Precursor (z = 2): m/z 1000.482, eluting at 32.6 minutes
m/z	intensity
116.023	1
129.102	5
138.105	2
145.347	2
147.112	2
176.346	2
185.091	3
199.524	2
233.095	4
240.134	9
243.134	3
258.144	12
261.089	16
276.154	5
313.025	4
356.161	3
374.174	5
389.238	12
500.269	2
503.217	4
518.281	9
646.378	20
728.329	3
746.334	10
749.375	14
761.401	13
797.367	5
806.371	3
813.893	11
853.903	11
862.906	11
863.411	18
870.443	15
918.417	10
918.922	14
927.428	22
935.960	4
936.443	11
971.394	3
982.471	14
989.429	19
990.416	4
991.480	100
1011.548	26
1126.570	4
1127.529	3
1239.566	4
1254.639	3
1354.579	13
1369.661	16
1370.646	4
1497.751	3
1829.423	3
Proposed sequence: EMIEKDQDHLDKEIEK
Chance of being right: 0.99
Also possible: none in contention
Mods: none | Chemical formula: C84H138N22O32S | Theoretical neutral mass: 1998.9568 Da | Precursor neutral mass: 1998.949 Da
Marked peaks: y1 at 147.112; y2 at 276.154; y3 at 389.238; y4 at 518.281; y5 at 646.378; y6 at 761.401; y8 at 1011.548; y9 at 1126.570; y10 at 1254.639; y11 at 1369.661; y12 at 1497.751; y12^2 at 749.375; y13^2 at 813.893; y14^2 at 870.443; y15^2 at 935.960; b2 at 261.089; b3 at 374.174; b4 at 503.217; b6 at 746.334; b8 at 989.429; b10 at 1239.566; b11 at 1354.579; b13^2 at 806.371; b14^2 at 862.906; b15^2 at 927.428; y1-H2O at 129.102; y2-H2O at 258.144; y4-H2O at 500.269; b3-H2O at 356.161; b6-H2O at 728.329; b13-H2O^2 at 797.367; b14-H2O^2 at 853.903; b15-H2O^2 at 918.417; b15-NH3^2 at 918.922; a2 at 233.095; precursor-H2O^2 at 991.480; int. IE at 243.134; b14^2 isotope at 863.411

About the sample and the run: Material from Homo sapiens was analysed. Enzymatic digestion was performed using trypsin. How were the ions fragmented? By HCD.